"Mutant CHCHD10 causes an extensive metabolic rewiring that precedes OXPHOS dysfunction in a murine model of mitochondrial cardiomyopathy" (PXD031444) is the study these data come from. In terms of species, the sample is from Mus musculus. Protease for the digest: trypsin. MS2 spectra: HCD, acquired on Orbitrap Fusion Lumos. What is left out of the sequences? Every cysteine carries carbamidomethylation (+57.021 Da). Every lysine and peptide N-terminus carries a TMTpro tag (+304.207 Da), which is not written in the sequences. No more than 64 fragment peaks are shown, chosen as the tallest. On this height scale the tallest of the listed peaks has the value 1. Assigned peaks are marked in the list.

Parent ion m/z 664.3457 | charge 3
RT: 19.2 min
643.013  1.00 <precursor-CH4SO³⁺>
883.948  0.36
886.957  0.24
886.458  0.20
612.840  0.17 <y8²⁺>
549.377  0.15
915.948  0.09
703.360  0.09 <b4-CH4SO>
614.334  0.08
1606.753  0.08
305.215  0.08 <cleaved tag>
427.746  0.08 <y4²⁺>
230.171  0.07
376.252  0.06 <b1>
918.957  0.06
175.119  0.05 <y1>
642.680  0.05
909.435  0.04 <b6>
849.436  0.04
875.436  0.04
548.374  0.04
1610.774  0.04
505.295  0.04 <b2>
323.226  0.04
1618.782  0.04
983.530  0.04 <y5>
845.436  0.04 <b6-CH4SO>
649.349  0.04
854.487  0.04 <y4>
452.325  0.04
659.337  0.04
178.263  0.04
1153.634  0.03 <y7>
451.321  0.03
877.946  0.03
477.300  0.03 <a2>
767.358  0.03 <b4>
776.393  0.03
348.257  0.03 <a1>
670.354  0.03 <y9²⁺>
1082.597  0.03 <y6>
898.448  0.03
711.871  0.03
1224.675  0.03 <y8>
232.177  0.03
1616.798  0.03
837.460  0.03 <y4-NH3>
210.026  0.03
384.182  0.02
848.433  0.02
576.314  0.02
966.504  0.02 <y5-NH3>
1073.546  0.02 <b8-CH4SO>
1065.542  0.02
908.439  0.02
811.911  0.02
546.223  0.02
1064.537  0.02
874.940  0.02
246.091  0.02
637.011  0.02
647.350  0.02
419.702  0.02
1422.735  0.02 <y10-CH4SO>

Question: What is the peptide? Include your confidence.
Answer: AEM[Oxidation]DAAVESCKR
Estimated confidence: very high, 99%

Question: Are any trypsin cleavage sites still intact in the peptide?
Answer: The enzyme failed to cut after K11, giving a count of 1.

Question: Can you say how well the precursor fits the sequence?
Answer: The calculated m/z comes out at 664.3442, for an error of +2.2 ppm.

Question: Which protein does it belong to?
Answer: Methylmalonate-semialdehyde/malonate-semialdehyde dehydrogenase [acylating], mitochondrial (Aldh6a1, Q9EQ20), residues 77 to 88.

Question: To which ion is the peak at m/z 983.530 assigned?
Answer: It is y5 at m/z 983.530: the last 5 residues (ESCKR), charge 1+.